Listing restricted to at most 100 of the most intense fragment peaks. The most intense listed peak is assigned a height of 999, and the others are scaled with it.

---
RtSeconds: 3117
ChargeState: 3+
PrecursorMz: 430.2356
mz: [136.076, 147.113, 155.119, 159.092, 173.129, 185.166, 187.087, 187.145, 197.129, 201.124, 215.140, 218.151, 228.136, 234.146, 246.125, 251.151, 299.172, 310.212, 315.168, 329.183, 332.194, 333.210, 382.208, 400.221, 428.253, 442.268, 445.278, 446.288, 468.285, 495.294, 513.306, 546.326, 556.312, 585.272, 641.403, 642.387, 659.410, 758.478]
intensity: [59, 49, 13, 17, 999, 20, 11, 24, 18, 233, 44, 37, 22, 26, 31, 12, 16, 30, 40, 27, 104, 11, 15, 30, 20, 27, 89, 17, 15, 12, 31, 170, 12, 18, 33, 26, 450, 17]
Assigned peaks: y1 147.113, y2 234.146, y3 333.210, b2 251.151, y4-NH3++ 215.140, immonium Y 136.076
Candidate sequences:
  IHTVNYDLVSK - strong, 90%
Formula: C58H93N15O18; Calculated monoisotopic mass: 1287.6823 Da; Precursor neutral mass: 1287.685 Da; Order taken from the database: I1-H2, T3-L8
Further peaks fit a co-eluting peptide: TVLTLNAK/2 at m/z 430.27, with b2 201.124, y2 218.151, y3 332.194, y4 445.278, y5 546.326, y6 659.410, y7 758.478

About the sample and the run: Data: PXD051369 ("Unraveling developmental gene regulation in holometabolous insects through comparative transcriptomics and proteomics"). Taxon: Bombyx mori. Conditions of this sample: material: whole animal; time: pupa, day 3 post-pupation; stage: pupa. Digestion of the proteins employed trypsin. Tandem mass spectra were obtained on Orbitrap Exploris 480 by means of HCD fragmentation.